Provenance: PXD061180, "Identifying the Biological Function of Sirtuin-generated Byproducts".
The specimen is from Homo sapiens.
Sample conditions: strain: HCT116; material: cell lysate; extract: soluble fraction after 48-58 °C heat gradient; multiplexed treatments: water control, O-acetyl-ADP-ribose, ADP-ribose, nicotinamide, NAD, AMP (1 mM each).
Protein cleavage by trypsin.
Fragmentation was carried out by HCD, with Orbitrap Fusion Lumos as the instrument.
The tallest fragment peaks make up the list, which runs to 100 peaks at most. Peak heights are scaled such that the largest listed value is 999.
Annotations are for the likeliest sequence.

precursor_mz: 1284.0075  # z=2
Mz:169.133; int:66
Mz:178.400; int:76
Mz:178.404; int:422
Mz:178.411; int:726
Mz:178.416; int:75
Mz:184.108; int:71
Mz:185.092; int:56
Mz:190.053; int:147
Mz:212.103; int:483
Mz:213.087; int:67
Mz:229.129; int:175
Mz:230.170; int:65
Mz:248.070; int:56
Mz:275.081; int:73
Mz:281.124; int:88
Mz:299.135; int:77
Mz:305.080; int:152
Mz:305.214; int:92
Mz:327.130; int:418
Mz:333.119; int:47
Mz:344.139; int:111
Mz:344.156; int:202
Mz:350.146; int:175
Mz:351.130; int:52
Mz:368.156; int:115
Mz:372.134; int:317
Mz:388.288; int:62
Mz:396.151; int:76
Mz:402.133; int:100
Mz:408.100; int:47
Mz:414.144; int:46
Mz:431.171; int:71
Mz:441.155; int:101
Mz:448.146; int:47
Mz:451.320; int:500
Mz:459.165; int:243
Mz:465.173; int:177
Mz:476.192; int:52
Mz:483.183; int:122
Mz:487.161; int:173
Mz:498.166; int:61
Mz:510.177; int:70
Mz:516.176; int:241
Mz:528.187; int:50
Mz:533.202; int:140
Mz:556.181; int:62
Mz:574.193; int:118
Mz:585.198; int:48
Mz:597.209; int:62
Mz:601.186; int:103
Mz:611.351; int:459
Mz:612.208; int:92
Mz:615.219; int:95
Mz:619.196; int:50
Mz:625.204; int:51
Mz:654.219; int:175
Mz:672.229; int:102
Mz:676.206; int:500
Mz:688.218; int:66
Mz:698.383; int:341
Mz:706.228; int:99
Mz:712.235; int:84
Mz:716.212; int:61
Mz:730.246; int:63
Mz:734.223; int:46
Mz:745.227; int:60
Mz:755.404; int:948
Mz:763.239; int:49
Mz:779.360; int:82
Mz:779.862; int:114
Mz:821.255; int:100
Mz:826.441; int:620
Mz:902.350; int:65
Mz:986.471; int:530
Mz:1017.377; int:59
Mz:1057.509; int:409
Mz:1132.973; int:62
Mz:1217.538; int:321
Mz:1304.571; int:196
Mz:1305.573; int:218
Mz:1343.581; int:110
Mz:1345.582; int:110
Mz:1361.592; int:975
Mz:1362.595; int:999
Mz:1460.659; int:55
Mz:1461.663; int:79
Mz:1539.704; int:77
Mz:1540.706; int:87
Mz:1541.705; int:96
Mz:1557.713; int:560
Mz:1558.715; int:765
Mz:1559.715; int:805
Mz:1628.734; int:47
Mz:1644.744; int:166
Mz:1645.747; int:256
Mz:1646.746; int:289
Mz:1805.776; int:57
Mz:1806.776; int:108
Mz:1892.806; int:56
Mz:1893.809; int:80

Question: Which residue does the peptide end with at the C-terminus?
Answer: K (lysine).

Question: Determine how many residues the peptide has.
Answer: The peptide has 20 residues.

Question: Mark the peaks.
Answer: y1 +K[TMTpro] at 451.320 | y2 +C[Carbamidomethyl] at 611.351 | y3 +S at 698.383 | y4 +G at 755.404 | y5 +A at 826.441 | y6 +C[Carbamidomethyl] at 986.471 | y7 +A at 1057.509 | y8 +C[Carbamidomethyl] at 1217.538 | y9 +S at 1304.571 | y10 +G at 1361.592 | y11 +V at 1460.659 | y12 +P at 1557.713 | y12(2+) at 779.360 | y13 +S at 1644.744 | b1 +[Acetyl]-M[Oxidation] at 190.053 | b2 +D at 305.080 | b3 +P at 402.133 | b4 +N at 516.176 | b5 +C[Carbamidomethyl] at 676.206 | b6 +S at 763.239 | y10-H2O at 1343.581 | y12-H2O at 1539.704 | b4-H2O at 498.166 | b5-CH4SO at 612.208 | b6-H2O at 745.227 | int PN-CO at 184.108 | int SP at 185.092 | int PN at 212.103 | int DP at 213.087 | int C[Carbamidomethyl]S at 248.070 | int NC[Carbamidomethyl] at 275.081 | int DPN at 327.130 | int PNC[Carbamidomethyl] at 372.134 | int C[Carbamidomethyl]SC[Carbamidomethyl] at 408.100 | int PNC[Carbamidomethyl]S at 459.165 | int DPNC[Carbamidomethyl] at 487.161 | int PNC[Carbamidomethyl]SC[Carbamidomethyl] at 619.196 | int PNC[Carbamidomethyl]SC[Carbamidomethyl]S at 706.228 | whole tag at 305.214 | y12(2+) M+1 at 779.862 | y9 M+1 at 1305.573 | y10 M+1 at 1362.595 | y11 M+1 at 1461.663 | y12-H2O M+1 at 1540.706 | y12-H2O M+2 at 1541.705 | y12 M+1 at 1558.715 | y12 M+2 at 1559.715 | y13 M+1 at 1645.747 | y13 M+2 at 1646.746

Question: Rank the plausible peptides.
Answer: {"[Acetyl]-M[Oxidation]DPNC[Carbamidomethyl]SC[Carbamidomethyl]SPVGSC[Carbamidomethyl]AC[Carbamidomethyl]AGSC[Carbamidomethyl]K[TMTpro]": "near certain"}

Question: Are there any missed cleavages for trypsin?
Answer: No missed sites.

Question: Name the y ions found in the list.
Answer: y1, y2, y3, y4, y5, y6, y7, y8, y9, y10, y11, y12 and y13.

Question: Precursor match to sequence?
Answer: The error is -0.2 ppm relative to the theoretical m/z of 1284.0078.

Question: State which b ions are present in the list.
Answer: b1, b2, b3, b4, b5 and b6.